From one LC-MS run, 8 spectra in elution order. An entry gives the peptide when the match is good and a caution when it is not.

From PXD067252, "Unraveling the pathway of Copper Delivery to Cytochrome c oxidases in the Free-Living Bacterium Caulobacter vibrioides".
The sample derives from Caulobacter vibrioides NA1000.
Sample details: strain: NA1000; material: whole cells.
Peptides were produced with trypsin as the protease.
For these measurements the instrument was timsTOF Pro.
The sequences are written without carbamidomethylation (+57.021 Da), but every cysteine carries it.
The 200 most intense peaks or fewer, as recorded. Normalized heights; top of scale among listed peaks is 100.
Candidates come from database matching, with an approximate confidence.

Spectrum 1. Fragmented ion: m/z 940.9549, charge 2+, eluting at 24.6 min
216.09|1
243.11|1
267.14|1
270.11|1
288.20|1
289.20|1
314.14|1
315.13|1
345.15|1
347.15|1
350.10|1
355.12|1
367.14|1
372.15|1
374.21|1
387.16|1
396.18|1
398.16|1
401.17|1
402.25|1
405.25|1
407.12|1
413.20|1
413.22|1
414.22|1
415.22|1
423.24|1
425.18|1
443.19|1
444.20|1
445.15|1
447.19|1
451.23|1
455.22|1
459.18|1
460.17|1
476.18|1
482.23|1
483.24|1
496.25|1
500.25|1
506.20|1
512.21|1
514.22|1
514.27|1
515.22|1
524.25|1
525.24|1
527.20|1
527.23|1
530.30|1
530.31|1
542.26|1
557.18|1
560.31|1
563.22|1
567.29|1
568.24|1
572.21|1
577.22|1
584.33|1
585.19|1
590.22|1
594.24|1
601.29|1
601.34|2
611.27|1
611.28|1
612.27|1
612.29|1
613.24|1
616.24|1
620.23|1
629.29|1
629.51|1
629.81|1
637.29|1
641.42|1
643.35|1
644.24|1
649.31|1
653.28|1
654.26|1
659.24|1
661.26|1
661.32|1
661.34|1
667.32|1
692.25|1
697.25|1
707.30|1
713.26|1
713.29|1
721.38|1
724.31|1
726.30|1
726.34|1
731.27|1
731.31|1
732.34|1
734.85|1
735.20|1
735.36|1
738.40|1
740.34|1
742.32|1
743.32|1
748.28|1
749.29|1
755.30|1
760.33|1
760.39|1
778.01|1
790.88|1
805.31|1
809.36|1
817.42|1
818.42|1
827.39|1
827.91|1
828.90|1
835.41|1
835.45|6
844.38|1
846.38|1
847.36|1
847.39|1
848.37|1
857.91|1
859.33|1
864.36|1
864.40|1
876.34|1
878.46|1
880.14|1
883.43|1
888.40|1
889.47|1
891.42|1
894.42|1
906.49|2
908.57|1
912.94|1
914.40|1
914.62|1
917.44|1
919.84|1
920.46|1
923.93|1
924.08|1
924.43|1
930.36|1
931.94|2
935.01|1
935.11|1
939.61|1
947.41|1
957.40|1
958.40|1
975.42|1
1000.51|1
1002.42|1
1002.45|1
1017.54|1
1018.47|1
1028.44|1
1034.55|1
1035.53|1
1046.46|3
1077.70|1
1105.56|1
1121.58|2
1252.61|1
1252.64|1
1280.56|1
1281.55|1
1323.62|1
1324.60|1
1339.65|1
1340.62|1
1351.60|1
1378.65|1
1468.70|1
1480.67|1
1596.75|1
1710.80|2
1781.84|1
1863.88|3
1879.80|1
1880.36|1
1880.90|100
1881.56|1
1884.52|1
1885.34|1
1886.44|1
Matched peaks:
ion	m/z
y3	402.25
y4	530.31
y5	601.34
y6	738.40
y7	835.45
y8	906.49
y9	1034.55
y10	1121.58
y11	1252.61
y12	1339.65
y13	1468.70
y13^2	734.85
y14	1596.75
y15^2	827.39
y16	1710.80
y17	1781.84
y17^2	891.42
b5	413.22
b6	542.26
b7	629.29
b8	760.33
b9	847.36
b10	975.42
b11	1046.46
b14	1351.60
b15^2	740.34
y6-NH3	721.38
y8-NH3	889.47
y13-NH3^2	726.34
y16-NH3^2	847.39
b4-H2O	267.14
b5-NH3	396.18
b6-H2O	524.25
b7-H2O	611.28
b8-H2O	742.32
b10-NH3	958.40
b11-H2O	1028.44
a7	601.29
a11	1018.47
a14	1323.62
precursor-H2O^2	931.94
precursor	1880.90
b5 13C	414.22
b7-H2O 13C	612.29
b9 13C	848.37
Possible sequences: {"VAGGQESMSQAPHAQNLR": "90%"}
Theoretical neutral mass: 1879.8959 Da
Precursor mass error: -0.3 ppm
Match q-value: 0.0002
Source protein: Acetyl-CoA acetyltransferase (CCNA_00544, A0A0H3C5Q0)
Residues: 111-128
Measured neutral mass: 1879.895 Da
Order not shown by the fragments: N16-R18

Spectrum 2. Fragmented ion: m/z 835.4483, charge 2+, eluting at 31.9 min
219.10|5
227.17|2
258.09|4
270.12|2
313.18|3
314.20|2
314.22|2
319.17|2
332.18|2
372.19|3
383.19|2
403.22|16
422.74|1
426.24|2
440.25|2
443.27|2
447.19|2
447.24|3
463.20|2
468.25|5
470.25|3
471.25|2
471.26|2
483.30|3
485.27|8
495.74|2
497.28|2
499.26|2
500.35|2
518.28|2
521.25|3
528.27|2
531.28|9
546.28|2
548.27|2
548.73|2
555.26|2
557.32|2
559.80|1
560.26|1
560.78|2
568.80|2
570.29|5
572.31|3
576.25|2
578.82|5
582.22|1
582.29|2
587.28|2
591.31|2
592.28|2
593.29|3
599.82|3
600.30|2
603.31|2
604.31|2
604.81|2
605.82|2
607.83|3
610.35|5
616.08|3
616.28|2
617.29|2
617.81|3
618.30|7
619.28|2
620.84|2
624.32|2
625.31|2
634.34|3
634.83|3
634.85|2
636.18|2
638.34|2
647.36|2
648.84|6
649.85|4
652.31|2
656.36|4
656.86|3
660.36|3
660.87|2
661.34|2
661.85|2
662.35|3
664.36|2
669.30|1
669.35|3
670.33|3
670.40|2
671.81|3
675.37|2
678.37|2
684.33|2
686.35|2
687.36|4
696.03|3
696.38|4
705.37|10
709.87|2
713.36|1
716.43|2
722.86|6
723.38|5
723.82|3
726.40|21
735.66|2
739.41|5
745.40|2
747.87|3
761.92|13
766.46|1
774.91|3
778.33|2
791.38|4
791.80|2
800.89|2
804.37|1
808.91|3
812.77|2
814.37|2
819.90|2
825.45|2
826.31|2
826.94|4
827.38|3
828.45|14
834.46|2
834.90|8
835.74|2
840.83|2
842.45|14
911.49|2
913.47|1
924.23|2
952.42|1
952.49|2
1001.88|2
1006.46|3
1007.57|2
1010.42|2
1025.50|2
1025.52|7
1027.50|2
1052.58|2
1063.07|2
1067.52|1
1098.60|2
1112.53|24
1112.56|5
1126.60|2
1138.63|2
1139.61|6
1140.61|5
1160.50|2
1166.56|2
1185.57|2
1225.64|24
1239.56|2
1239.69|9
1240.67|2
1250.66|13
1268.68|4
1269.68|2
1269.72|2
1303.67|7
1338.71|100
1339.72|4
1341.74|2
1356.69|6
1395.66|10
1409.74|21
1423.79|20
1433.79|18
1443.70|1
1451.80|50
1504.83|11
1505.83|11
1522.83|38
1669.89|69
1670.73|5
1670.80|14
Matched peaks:
ion	m/z
y2	219.10
y3	332.18
y4	403.22
y5	531.28
y6	618.30
y8	828.45
y13	1356.69
y14	1443.70
b5	485.27
b6	572.31
b7	686.35
b8	842.45
b9^2	470.25
b10	1052.58
b11	1139.61
b12^2	634.34
b13	1338.71
b14	1451.80
b14^2	726.40
b15	1522.83
b15^2	761.92
y6-H2O	600.30
y13-NH3^2	670.33
y14-H2O^2	713.36
b5-NH3	468.25
b12-NH3	1250.66
b13-NH3^2	661.34
b14-H2O	1433.79
b15-H2O	1504.83
a14	1423.79
precursor-NH3^2	826.94
precursor	1669.89
int(LSGN)	372.19
b11 13C	1140.61
b13 13C	1339.72
b15-H2O 13C	1505.83
Possible sequences: {"LLSGNSNRPLSQAIAE": "99%"}
Theoretical neutral mass: 1668.8795 Da
Precursor mass error: +1.5 ppm
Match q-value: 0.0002
Source protein: Ribose-phosphate pyrophosphokinase (prs, B8GZV1)
Residues: 3-18
Measured neutral mass: 1668.882 Da
Order not shown by the fragments: G4-N5

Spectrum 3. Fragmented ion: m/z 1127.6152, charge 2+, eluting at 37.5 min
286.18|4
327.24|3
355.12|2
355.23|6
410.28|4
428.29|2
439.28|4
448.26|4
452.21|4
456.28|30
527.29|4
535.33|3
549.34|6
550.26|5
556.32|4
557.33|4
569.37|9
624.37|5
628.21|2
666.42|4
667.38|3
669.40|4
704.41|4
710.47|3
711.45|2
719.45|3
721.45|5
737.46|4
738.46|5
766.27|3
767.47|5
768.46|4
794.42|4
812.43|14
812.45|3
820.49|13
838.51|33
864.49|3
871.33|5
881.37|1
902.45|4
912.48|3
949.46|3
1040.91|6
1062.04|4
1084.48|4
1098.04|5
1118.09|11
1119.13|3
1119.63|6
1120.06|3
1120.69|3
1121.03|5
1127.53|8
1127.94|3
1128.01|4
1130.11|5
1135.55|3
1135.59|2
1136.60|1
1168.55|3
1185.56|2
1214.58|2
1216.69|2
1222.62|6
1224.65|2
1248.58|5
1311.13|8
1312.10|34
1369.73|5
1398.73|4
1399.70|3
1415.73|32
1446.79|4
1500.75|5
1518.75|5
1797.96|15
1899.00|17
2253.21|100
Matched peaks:
ion	m/z
y13	1415.73
y17	1797.96
y18	1899.00
b5	456.28
b7	624.37
b8	737.46
b9	838.51
b12	1119.63
b13	1216.69
y7-NH3	794.42
b6-H2O	535.33
b8-H2O	719.45
b9-H2O	820.49
a5	428.29
int(LAT)	286.18
b8 13C	738.46
Possible sequences: {"AVLATPAITPPSPPEPPQEVNK with an M+1 precursor": "80%", "something unlisted": "20%"}
Measured neutral mass: 2253.216 Da (M+1 peak)

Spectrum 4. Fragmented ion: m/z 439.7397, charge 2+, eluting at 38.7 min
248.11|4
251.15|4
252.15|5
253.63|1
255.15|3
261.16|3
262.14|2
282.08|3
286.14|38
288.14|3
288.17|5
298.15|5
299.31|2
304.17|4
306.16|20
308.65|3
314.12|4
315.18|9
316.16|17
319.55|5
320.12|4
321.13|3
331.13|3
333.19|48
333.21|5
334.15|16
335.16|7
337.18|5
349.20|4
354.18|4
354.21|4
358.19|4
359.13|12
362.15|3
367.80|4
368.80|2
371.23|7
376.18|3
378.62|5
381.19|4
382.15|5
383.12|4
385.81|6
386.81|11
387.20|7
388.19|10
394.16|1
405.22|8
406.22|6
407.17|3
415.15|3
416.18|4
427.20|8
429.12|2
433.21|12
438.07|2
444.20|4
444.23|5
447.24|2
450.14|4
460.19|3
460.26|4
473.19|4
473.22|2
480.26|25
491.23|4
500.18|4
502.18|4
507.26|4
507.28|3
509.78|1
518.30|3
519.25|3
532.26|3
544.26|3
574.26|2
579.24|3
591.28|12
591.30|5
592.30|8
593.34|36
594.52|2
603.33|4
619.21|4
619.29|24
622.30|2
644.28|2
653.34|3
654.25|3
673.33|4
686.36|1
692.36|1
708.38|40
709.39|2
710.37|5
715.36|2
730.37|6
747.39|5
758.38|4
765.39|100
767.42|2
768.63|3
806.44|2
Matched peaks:
ion	m/z
y2	333.19
y3	480.26
y4	593.34
y5	708.38
y6	765.39
b3	286.14
y2-H2O	315.18
y2-NH3	316.16
y6-H2O	747.39
int(LF)	261.16
int(FW-CO)	306.16
int(FW)	334.15
int(DLF)	376.18
int(GDLF)	433.21
int(LFW)	447.24
int(FW) 13C	335.16
Possible sequences: {"LGDLFWK": "98%"}
Theoretical neutral mass: 877.4698 Da
Precursor mass error: -5.6 ppm
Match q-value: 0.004
Source protein: NADH-quinone oxidoreductase chain L (nuoL, A0A0H3C8S0)
Residues: 623-629
Measured neutral mass: 877.465 Da
Order not shown by the fragments: W6-K7

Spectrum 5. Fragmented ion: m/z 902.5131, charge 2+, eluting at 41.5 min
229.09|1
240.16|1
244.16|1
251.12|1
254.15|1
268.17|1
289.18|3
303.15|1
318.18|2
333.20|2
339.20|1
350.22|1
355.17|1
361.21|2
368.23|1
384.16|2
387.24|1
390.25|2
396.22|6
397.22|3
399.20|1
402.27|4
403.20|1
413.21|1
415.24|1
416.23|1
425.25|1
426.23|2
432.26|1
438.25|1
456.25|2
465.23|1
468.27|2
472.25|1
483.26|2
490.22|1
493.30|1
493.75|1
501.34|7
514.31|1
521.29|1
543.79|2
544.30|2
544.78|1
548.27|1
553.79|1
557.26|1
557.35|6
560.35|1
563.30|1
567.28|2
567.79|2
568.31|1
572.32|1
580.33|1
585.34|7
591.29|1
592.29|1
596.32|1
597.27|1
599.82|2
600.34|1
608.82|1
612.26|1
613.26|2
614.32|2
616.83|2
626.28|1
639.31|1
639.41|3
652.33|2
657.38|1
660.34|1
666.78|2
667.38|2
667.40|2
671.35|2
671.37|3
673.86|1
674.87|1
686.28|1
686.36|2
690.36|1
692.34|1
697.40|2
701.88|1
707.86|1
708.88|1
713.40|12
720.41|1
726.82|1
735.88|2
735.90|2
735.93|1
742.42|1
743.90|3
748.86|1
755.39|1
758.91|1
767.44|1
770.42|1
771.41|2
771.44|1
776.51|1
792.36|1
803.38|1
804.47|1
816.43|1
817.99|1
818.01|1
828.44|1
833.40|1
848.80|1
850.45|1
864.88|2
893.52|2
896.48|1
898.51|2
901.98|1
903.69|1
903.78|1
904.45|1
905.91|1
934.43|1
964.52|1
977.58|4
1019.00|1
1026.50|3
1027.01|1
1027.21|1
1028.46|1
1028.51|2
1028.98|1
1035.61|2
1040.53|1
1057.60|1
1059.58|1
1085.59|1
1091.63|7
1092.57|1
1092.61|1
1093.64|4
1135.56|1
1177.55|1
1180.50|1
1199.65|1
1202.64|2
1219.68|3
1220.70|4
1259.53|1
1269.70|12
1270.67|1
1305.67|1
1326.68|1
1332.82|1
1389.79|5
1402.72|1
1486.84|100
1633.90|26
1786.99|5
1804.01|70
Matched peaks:
ion	m/z
y3	289.18
y4	402.27
y5	501.34
y7	767.44
y9	977.58
y11	1091.63
y12	1219.68
y14	1389.79
y15	1486.84
y16	1633.90
b3	318.18
b4	415.24
b5	472.25
b6	585.34
b7	713.40
b8	770.42
b13^2	652.33
b14	1402.72
b14^2	701.88
y12-NH3	1202.64
b4-H2O	397.22
a6	557.35
a8	742.42
precursor-H2O^2	893.52
precursor	1804.01
int(PGL)	268.17
int(HVI)	350.22
int(PGLQ)	396.22
y12 13C	1220.70
Possible sequences: {"AVFPGLQGGPLEHVIAAK": "99%"}
Theoretical neutral mass: 1803.0043 Da
Precursor mass error: +4.1 ppm
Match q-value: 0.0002
Source protein: Serine hydroxymethyltransferase (glyA, Q9A8J6)
Residues: 261-278
Measured neutral mass: 1803.012 Da
Order not shown by the fragments: A1-V2, P10-L11, E12-H13, A16-K18

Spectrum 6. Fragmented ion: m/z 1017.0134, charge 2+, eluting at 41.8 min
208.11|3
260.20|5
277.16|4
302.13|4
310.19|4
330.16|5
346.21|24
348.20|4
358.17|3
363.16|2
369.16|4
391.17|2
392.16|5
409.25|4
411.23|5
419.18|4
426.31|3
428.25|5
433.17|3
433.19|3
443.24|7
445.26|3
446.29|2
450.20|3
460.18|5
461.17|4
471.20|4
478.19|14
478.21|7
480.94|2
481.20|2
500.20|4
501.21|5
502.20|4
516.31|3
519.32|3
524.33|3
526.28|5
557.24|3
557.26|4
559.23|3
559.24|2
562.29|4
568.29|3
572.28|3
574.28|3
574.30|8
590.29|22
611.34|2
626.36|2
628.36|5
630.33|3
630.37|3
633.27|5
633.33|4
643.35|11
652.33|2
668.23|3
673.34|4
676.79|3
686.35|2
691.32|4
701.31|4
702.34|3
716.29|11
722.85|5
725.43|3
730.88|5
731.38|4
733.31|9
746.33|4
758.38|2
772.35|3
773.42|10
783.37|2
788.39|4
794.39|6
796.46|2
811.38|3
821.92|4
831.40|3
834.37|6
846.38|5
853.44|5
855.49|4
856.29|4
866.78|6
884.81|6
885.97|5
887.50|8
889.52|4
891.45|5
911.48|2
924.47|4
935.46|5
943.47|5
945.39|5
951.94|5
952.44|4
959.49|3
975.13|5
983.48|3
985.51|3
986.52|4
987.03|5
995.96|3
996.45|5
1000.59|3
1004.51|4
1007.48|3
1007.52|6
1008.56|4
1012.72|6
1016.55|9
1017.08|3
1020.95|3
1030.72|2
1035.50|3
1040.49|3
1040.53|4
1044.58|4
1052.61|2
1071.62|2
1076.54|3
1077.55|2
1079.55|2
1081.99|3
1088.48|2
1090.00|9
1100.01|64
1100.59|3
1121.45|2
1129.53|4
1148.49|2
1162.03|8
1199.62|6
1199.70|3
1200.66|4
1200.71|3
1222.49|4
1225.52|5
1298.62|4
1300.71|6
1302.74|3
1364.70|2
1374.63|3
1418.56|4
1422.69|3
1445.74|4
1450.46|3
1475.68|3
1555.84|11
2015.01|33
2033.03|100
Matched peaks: no assignments
Possible sequences: no confident match
Measured neutral mass: 2032.012 Da

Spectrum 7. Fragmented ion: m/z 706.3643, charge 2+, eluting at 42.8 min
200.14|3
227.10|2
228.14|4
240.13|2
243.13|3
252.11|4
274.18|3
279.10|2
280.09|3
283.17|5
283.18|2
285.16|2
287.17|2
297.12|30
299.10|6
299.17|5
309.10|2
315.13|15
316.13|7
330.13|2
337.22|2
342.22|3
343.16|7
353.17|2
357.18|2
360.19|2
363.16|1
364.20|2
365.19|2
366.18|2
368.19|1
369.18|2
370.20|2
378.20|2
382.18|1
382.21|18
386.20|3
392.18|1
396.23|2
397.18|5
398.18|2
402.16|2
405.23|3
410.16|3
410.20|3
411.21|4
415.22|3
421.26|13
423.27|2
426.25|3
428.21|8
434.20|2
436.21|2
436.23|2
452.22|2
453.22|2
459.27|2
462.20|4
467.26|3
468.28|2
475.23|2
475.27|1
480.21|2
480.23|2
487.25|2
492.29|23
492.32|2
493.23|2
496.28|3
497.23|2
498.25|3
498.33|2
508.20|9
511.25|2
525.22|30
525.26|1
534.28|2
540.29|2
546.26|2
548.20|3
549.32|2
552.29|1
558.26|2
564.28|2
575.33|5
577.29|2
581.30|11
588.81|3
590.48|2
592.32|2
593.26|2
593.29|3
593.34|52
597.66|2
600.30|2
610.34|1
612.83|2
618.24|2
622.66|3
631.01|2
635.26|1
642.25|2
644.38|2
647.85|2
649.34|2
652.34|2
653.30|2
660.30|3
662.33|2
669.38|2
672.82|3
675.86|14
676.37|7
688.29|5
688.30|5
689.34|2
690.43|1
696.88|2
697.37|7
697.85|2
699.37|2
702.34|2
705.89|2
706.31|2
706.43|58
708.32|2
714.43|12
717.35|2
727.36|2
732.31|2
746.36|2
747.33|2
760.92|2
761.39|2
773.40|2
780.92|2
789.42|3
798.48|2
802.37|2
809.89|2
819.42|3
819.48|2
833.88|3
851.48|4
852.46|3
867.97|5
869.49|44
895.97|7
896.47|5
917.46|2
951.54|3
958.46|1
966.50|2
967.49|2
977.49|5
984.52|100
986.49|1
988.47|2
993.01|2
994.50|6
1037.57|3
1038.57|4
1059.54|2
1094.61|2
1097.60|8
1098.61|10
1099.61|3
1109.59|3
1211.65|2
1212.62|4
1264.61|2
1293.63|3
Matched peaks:
ion	m/z
y2	274.18
y3	421.26
y4	492.29
y5	593.34
y7	869.49
y8	984.52
y9	1097.60
y10	1211.65
b3	315.13
b4	428.21
y4-NH3	475.27
y5-H2O	575.33
y7-H2O	851.48
y7-NH3	852.46
y7-H2O^2	426.25
y8-H2O	966.50
y8-NH3	967.49
y9-H2O^2	540.29
b3-H2O	297.12
b4-H2O	410.20
b5-H2O	525.22
b6-H2O	688.29
b7-NH3	802.37
precursor-H2O^2	697.37
precursor-NH3^2	697.85
int(NI)	228.14
int(DY)	279.10
int(ANI)	299.17
int(NID)	343.16
int(YLT-H2O)	360.19
int(YLT)	378.20
int(IDY)	392.18
int(DYLT)	493.23
b3 13C	316.13
y9 13C	1098.61
y9 13C2	1099.61
Possible sequences: {"Q[+0.9840]ANIDYLTAFVR": "80%", "QAN[+0.9840]IDYLTAFVR": "20%"}
The peaks do not settle the modification site.
Source protein: S-layer protein (rsaA, P35828)
Residues: 166-177
Measured neutral mass: 1410.714 Da

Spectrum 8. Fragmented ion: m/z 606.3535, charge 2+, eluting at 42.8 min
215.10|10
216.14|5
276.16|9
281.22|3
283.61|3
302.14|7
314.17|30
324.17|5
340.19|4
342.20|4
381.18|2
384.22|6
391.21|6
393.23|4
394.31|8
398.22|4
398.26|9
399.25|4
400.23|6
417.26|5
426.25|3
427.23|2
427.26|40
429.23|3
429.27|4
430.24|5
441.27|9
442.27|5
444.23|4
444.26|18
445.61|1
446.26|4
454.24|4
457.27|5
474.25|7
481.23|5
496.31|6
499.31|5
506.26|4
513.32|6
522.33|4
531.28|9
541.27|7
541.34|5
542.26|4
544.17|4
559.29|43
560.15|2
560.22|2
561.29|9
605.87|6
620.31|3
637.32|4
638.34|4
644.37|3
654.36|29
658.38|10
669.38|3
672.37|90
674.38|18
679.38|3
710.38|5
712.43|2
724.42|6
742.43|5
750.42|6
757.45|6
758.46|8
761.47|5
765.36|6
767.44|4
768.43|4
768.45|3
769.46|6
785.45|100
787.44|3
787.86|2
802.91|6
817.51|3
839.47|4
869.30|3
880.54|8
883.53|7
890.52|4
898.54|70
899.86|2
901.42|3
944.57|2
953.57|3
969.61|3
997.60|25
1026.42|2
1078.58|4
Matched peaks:
ion	m/z
y2	276.16
y4	444.26
y5	559.29
y6	672.37
y7	785.45
y7^2	393.23
y8	898.54
y9	997.60
y9^2	499.31
b2	215.10
b3	314.17
b4	427.26
y4-H2O	426.25
y4-NH3	427.23
y5-H2O	541.27
y5-NH3	542.26
y6-H2O	654.36
y7-H2O	767.44
y7-NH3	768.43
y7-H2O^2	384.22
b5-H2O	522.33
int(LLD)	342.20
y7-H2O 13C	768.45
Possible sequences: {"DVVILLDS[-18.0106]VTR": "65%", "DVVILLDSVT[-18.0106]R": "25%", "something unlisted": "10%"}
The peaks do not settle the modification site.
Source protein: Transcription termination factor Rho (rho, A0A0H3CG88)
Residues: 318-328
Measured neutral mass: 1210.692 Da